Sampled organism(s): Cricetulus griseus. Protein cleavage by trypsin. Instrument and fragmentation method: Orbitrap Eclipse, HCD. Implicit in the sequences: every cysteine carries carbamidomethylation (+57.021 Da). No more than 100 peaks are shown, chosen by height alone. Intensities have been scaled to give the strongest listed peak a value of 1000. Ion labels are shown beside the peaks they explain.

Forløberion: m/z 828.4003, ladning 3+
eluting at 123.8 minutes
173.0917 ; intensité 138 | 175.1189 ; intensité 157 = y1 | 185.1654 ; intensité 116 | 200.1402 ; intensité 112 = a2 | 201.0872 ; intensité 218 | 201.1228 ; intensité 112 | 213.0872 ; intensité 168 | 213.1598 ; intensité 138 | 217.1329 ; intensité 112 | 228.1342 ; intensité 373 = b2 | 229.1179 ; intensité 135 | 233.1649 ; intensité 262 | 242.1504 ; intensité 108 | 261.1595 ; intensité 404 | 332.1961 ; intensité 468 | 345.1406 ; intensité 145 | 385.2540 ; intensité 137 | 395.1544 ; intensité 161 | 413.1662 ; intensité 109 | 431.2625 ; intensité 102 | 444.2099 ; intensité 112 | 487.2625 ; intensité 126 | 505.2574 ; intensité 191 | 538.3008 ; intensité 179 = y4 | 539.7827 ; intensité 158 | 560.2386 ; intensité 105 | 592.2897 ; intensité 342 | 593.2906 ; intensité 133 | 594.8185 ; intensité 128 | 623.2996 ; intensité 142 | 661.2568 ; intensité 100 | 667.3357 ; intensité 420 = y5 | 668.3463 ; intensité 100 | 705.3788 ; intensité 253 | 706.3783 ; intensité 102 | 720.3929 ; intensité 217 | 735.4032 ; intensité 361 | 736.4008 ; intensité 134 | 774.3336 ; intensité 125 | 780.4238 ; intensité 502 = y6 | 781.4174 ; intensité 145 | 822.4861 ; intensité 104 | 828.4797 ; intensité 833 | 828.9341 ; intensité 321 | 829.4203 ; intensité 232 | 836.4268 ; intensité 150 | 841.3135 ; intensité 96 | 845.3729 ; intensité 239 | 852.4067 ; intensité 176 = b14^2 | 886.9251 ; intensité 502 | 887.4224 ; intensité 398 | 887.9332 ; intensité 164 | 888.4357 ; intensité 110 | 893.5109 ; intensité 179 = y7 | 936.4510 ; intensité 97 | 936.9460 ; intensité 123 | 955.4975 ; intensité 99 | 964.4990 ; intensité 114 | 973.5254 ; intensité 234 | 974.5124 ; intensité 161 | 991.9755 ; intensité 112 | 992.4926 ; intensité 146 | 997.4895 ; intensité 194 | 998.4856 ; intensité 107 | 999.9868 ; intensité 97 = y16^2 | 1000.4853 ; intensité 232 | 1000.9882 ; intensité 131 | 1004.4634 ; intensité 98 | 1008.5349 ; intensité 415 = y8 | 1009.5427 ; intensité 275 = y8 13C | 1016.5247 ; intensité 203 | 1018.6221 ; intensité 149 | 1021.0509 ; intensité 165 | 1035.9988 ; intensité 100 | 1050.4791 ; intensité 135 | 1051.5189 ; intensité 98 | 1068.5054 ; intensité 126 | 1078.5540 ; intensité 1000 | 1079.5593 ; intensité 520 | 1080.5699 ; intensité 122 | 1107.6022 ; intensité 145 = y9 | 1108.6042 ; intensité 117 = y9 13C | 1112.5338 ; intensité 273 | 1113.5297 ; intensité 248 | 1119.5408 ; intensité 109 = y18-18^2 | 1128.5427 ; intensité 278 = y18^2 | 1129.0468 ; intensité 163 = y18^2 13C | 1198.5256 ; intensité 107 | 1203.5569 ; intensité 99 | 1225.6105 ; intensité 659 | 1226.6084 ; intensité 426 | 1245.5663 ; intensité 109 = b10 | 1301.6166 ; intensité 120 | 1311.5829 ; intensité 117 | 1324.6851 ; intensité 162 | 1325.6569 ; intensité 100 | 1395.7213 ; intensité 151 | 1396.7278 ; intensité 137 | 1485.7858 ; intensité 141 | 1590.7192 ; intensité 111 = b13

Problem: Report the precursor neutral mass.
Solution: (m/z − 1.00728) × 3 = 2482.179 Da.

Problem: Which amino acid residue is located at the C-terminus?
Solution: Arginine, R.

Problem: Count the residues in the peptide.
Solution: 20 amino acid residues.

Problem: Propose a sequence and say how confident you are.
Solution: INWAMEDKQEMVDIIETVYR 0.99

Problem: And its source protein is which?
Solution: Thioredoxin-like protein (Txnl4a, A0A8C2M6G5), residues 102 to 121.

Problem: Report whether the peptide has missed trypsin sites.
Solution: Missed cleavages: 1; C-terminal to K8.

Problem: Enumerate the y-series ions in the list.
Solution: y1, y4, y5, y6, y7, y8, y9, y16 and y18.

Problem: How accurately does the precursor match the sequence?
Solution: The m/z should be 828.4030 in theory, so the error is -3.3 ppm.